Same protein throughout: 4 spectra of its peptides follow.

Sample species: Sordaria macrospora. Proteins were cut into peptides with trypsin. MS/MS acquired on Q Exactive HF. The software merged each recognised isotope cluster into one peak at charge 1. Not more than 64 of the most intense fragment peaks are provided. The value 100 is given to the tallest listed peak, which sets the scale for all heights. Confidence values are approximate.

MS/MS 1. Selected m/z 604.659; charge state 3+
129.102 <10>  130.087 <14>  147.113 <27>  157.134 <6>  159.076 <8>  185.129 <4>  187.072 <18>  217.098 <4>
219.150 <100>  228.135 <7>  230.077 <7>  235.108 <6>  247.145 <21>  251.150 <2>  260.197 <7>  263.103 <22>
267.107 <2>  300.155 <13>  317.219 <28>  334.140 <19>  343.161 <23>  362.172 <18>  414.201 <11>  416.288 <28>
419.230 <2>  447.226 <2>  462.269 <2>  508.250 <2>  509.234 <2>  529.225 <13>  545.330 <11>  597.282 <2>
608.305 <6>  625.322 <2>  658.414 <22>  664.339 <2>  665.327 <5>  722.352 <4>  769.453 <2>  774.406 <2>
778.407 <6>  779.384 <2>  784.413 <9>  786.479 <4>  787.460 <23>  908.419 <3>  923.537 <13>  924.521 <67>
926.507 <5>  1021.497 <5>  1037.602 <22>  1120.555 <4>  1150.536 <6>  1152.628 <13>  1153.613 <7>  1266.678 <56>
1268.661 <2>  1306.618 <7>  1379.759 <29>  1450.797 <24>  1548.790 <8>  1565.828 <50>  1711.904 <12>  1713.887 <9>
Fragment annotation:
147.113  y1 +K
260.197  y2 +I
317.219  y3 +G
416.288  y4 +V
545.330  y5 +E
658.414  y6 +L
787.460  y7 +Q[Deamidated]
924.521  y8 +H
1037.602  y9 +I
1152.628  y10 +D
1266.678  y11 +N
1379.759  y12 +L
1450.797  y13 +A
1565.828  y14 +D
247.145  b2 +VF
362.172  b3 +D
129.102  y1-H2O
130.087  y1-NH3
769.453  y7-H2O
1548.790  y14-NH3
774.406  y14-H2O++
625.322  b11-H2O++
219.150  a2
157.134  int(AL-CO)
159.076  int(DA-CO)
185.129  int(AL)
187.072  int(DA)
228.135  int(LN)
230.077  int(ND)
235.108  int(FD-CO)
251.150  int(IH)
263.103  int(FD)
267.107  int(HQ[Deamidated])
300.155  int(DAL)
334.140  int(FDA)
343.161  int(LND)
414.201  int(DALN)
447.226  int(FDAL)
509.234  int(HQ[Deamidated]LE)
Proposed peptides:
#1 VFDALNDIHQ[Deamidated]LEVGIK, 0.85
#2 VFDALN[Deamidated]DIHQLEVGIK, 0.10

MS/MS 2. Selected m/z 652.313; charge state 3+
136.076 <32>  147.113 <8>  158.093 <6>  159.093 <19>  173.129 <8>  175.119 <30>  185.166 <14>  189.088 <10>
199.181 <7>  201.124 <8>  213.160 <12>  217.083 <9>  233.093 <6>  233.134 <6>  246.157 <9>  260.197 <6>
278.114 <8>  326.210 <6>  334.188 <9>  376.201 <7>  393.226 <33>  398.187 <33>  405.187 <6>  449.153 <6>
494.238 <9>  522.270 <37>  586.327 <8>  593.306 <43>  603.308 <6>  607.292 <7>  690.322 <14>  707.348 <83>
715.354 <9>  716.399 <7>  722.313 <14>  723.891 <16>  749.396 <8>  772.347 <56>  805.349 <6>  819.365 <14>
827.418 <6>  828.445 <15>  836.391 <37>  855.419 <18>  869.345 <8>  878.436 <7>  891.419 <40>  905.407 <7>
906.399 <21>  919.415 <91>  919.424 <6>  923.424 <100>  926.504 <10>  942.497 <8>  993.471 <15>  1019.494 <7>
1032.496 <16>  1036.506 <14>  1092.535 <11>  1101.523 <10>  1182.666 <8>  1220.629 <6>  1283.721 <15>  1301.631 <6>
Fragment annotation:
175.119  y1 +R
246.157  y2 +A
393.226  y3 +F
522.270  y4 +E
593.306  y5 +A
707.348  y6 +N
836.391  y7 +E
923.424  y8 +S
1036.506  y9 +L
398.187  b3 +M[Oxidation]IH
772.347  b7
919.415  b8 +F
1032.496  b9 +L
158.093  y1-NH3
376.201  y3-NH3
690.322  y6-NH3
819.365  y7-NH3
905.407  y8-H2O
906.399  y8-NH3
334.188  b3-CH4SO
855.419  b8-CH4SO
1101.523  b10-H2O
233.134  a2
891.419  a8
173.129  int(LS-CO)
189.088  int(SE-CO)
201.124  int(LS)
217.083  int(SE)
278.114  int(GYG)
136.076  imm(Y)
Proposed peptides:
#1 M[Oxidation]IHPGYGFLSENAEFAR, 0.98

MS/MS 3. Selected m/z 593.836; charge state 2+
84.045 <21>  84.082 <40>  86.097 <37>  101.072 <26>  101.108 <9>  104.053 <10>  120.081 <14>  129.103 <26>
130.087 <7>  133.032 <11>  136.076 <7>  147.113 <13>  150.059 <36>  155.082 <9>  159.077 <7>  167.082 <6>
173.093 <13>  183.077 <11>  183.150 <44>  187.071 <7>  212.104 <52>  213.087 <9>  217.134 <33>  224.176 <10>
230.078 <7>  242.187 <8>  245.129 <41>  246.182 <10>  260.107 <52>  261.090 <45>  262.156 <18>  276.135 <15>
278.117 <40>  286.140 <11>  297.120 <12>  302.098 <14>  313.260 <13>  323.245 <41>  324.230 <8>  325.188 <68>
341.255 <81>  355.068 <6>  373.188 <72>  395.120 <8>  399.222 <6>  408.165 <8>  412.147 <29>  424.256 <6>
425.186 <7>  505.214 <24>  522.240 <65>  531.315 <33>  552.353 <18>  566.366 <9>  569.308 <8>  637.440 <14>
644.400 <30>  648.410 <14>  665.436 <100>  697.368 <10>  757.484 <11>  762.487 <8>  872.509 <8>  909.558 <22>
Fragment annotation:
150.059  y1 +M
278.117  y2 +Q
425.186  y3 +F
522.240  y4 +P
242.187  b2 +KL
341.255  b3 +V
552.353  b5 +PN
665.436  b6 +I
762.487  b7 +P
909.558  b8 +F
260.107  y2-H2O
261.090  y2-NH3
505.214  y4-NH3
224.176  b2-H2O
323.245  b3-H2O
324.230  b3-NH3
648.410  b6-NH3
101.108  a1
313.260  a3
637.440  a6
212.104  int(PN)
217.134  int(PF-CO)
245.129  int(PF)
276.135  int(FQ)
325.188  int(PNI)
373.188  int(PFQ)
424.256  int(LVPN)
569.308  int(PNIPF)
697.368  int(PNIPFQ)
84.045  imm(Q-NH3)
84.082  imm(K-NH3)
86.097  imm(L/I)
101.072  imm(Q)
104.053  imm(M)
120.081  imm(F)
Proposed peptides:
#1 KLVPNIPFQM, 0.99

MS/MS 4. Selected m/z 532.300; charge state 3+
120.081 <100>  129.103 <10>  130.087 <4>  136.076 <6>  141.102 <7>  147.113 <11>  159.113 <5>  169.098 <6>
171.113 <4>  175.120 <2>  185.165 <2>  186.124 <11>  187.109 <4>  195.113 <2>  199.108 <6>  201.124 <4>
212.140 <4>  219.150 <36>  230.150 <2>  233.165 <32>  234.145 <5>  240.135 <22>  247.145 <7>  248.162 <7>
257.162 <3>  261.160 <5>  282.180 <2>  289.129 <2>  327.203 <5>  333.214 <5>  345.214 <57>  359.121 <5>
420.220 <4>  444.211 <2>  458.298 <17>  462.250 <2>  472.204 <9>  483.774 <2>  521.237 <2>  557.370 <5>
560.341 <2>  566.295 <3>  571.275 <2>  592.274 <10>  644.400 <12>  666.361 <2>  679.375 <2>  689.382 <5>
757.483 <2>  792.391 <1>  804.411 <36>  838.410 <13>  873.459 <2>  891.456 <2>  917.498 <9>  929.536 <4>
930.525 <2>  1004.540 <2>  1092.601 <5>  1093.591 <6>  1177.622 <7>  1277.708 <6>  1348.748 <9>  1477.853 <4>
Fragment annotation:
147.113  y1 +K
248.162  y2 +T
345.214  y3 +P
458.298  y4 +L
557.370  y5 +V
644.400  y6 +S
757.483  y7 +L
929.536  y9 +GD
1092.601  y10 +Y
1277.708  y11 +K[Carbamidomethyl]
1348.748  y12 +A
247.145  b2 +FV
666.361  b5 +AK[Carbamidomethyl]Y
838.410  b7 +GD
129.103  y1-H2O
130.087  y1-NH3
230.150  y2-H2O
327.203  y3-H2O
219.150  a2
159.113  int(SV-CO)
169.098  int(SV-H2O)
171.113  int(VA)
187.109  int(SV)
199.108  int(PT)
201.124  int(LS)
257.162  int(AK[Carbamidomethyl])
521.237  int(K[Carbamidomethyl]YGD)
120.081  imm(F)
136.076  imm(Y)
Proposed peptides:
#1 FVAK[Carbamidomethyl]YGDLSVLPTK, 0.85
#2 something else, 0.15

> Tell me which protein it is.
Pyruvate carboxylase (SMACR_05967, A0A8S8ZUM7).

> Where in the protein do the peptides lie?
MIHPGYGFLSENAEFAR (100-116), KLVPNIPFQM (605-614), VFDALNDIHQLEVGIK (649-664), FVAKYGDLSVLPTK (992-1005).

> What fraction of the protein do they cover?
The covered part amounts to 57 of 1153 residues (5%).